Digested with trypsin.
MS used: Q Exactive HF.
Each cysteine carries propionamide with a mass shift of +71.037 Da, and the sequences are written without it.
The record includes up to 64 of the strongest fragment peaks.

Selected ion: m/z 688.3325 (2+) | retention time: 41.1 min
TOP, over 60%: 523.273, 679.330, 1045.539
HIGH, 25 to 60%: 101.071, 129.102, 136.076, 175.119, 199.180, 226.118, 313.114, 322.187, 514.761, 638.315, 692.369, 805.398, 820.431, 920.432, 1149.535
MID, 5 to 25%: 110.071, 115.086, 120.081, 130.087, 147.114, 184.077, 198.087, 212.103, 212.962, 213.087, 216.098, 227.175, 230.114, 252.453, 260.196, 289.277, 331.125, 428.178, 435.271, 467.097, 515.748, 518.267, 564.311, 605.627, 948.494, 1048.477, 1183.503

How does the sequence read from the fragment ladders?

The 2+ precursor at m/z 688.3325 corresponds to a neutral mass of 1374.650 Da.

y series read C-terminus first; origin at water plus a proton (19.018):
y1 175.119: +156.101 = R
y2 322.187: +147.068 = F
y3 435.271: +113.084 = L/I
y4 564.311: +129.040 = E
y5 692.369: +128.058 = Q
y6 820.431: +128.062 = Q
y7 948.494: +128.063 = Q
y8 1045.539: +97.045 = P
Interval from the last y ion to the full peptide (MH+): 330.12 = an unassigned stretch

From the N-terminus, the b series, with one proton (1.007) as its origin:
b2 216.098: +215.091 = a mass that would fit N + T, or Q + S
b3 331.125: +115.027 = D
b4 428.178: +97.053 = P

These singly charged ions give only part of the sequence: {215.091}DPQQQELFR. Each L may be isoleucine.

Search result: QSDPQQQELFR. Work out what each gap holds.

QS weighs 215.091, for the gap of 215.091.
Peptide mass: 1374.653 Da (calculated).

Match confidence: 99%
Peak identities:
175.119 → y1
322.187 → y2
435.271 → y3
564.311 → y4
692.369 → y5
820.431 → y6
948.494 → y7
1045.539 → y8
523.273 → y8²⁺
216.098 → b2
331.125 → b3
428.178 → b4
514.761 → y8-NH3²⁺
198.087 → b2-H2O
313.114 → b3-H2O
101.071 → a1
679.330 → parent-H2O²⁺
213.087 → internal DP
226.118 → internal PQ
120.081 → imm. F